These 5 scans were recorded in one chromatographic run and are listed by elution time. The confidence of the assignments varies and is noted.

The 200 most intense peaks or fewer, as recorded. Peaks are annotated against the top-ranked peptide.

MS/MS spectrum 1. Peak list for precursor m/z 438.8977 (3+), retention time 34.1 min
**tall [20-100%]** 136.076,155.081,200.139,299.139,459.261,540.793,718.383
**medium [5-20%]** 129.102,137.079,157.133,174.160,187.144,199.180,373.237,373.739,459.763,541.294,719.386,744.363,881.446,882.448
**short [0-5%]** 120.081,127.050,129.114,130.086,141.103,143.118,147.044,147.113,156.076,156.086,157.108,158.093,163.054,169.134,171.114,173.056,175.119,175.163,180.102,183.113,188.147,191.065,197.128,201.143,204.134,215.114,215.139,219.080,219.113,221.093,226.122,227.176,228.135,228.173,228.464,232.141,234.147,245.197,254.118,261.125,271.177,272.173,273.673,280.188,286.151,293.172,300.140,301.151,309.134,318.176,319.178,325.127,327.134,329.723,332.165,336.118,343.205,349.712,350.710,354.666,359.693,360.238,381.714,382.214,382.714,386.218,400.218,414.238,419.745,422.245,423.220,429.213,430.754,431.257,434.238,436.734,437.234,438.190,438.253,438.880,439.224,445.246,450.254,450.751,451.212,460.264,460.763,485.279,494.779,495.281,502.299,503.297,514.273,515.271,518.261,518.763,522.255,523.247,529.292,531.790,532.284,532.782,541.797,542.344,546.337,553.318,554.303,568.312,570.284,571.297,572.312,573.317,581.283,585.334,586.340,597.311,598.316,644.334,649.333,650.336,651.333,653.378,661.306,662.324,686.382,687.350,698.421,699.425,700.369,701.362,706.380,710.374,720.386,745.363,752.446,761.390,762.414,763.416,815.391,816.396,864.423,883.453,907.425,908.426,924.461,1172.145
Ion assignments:
  147.113 y1+
  204.134 y2+
  318.176 y3+
  554.303 y5+
  228.173 b2+
  485.279 b4+
  761.390 b6+
  129.102 y1-H2O+
  130.086 y1-NH3+
  301.151 y3-NH3+
  400.218 y4-NH3+
  744.363 b6-NH3+
  120.081 imm(F)
  319.178 y3+ 13C
  745.363 b6-NH3+ 13C
Peptide: KVQEFEHVNGK
Match confidence: about even, 45%
Other possibilities: nothing close
Likely co-fragmented peptide: ILM(ox)AINGK/2 at m/z 438.25, with b2+ 227.176, b4+ 445.246, y5+ 502.299, y6+ 649.333, y7+ 762.414

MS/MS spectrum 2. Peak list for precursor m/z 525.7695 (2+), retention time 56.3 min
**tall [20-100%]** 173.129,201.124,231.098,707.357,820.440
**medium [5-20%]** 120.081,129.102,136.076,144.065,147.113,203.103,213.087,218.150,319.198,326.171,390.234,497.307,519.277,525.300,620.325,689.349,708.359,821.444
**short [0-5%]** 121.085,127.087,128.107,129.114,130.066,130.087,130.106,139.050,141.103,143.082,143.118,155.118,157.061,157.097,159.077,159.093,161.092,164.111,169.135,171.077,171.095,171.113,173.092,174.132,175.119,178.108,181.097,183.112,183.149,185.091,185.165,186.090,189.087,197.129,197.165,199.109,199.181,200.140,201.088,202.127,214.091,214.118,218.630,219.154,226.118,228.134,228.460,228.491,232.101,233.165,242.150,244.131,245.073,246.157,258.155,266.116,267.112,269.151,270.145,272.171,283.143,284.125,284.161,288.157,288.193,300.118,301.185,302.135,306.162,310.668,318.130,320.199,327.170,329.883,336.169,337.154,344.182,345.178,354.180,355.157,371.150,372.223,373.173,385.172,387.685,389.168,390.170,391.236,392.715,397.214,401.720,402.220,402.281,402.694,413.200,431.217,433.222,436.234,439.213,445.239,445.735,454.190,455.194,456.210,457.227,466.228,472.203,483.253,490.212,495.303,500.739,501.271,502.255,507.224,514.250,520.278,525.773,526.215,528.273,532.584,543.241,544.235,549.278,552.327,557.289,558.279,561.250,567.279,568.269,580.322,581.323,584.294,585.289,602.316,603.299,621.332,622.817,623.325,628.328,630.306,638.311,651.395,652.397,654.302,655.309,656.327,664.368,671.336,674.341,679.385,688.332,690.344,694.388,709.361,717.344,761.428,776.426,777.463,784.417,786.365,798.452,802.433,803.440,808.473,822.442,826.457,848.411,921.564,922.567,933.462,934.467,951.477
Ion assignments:
  147.113 y1+
  620.325 y5+
  310.668 y5++
  707.357 y6+
  354.180 y6++
  820.440 y7+
  231.098 b2+
  344.182 b3+
  431.217 b4+
  129.102 y1-H2O+
  130.087 y1-NH3+
  345.178 y3-H2O+
  602.316 y5-H2O+
  603.299 y5-NH3+
  689.349 y6-H2O+
  802.433 y7-H2O+
  401.720 y7-H2O++
  213.087 b2-H2O+
  326.171 b3-H2O+
  413.200 b4-H2O+
  336.169 b6-NH3++
  203.103 a2+
  525.773 prec++
  173.129 internal IS-CO
  183.112 internal IS-H2O
  201.124 internal IS
  174.132 internal IS-CO 13C
  202.127 internal IS 13C
  214.091 b2-H2O+ 13C
  232.101 b2+ 13C
  402.220 y7-H2O++ 13C
  621.332 y5+ 13C
  708.359 y6+ 13C
  709.361 y6+ 13C2
  803.440 y7-H2O+ 13C
  821.444 y7+ 13C
  822.442 y7+ 13C2
Peptide: TEISEKESK
Match confidence: about even, 60%
Other possibilities: nothing close

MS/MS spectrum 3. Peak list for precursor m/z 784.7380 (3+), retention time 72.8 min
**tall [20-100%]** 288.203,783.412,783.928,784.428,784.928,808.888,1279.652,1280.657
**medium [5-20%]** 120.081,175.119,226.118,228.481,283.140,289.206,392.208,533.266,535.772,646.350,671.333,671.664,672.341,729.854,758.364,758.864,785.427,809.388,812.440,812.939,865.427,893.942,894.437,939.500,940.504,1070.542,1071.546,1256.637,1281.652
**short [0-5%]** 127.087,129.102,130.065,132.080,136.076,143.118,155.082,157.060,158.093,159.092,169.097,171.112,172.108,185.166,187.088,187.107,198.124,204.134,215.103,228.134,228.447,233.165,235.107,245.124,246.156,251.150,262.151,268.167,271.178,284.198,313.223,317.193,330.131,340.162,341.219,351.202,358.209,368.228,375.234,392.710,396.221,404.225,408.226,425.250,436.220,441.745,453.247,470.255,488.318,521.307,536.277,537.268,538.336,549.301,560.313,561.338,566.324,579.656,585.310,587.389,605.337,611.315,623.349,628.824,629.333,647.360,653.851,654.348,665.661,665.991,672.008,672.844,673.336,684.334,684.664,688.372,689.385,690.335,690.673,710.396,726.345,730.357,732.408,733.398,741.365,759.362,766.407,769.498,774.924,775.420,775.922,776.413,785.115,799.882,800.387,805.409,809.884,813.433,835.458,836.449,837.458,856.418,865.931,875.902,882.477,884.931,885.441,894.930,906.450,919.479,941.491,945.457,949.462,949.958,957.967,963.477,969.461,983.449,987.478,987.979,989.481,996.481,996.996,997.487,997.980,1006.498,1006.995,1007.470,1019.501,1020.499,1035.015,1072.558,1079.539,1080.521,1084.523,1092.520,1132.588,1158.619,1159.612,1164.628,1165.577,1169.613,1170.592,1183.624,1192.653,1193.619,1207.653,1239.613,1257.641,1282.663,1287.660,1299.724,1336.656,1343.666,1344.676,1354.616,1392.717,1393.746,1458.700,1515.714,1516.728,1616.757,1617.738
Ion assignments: -
Peptide: unidentified

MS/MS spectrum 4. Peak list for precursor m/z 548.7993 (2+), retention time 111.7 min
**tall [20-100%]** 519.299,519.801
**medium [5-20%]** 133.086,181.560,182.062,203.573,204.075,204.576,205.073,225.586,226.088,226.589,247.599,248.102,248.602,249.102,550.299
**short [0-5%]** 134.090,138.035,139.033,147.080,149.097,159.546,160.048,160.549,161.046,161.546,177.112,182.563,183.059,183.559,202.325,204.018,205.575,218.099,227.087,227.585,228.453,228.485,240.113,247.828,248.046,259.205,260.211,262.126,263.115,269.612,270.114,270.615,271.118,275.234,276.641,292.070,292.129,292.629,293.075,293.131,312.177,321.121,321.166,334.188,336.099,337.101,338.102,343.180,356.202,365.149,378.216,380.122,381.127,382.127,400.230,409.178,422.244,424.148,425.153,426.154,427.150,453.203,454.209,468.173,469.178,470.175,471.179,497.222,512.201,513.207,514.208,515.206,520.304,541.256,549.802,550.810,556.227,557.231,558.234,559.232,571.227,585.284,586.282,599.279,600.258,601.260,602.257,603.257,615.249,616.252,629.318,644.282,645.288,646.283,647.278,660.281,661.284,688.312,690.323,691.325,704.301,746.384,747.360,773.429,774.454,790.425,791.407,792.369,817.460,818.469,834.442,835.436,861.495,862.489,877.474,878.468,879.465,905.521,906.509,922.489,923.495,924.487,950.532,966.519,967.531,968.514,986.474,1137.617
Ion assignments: -
Peptide: no peptide assigned

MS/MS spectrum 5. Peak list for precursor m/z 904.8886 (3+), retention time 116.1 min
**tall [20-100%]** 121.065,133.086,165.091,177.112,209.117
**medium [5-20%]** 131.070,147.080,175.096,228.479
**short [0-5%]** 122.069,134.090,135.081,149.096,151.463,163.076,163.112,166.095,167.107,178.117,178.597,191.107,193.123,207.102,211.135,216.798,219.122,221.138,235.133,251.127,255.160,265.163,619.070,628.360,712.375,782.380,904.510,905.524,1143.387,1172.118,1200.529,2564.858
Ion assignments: -
Peptide: unidentified

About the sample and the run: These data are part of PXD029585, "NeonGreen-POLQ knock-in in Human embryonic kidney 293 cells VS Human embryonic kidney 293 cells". Sample: Homo sapiens. Recorded for this sample: strain: HEK-293T; material: nuclear extract; extract: mNeonGreen-Trap immunoprecipitation. The sample was digested using trypsin. Fragment spectra were generated by HCD and measured on Orbitrap Exploris 480.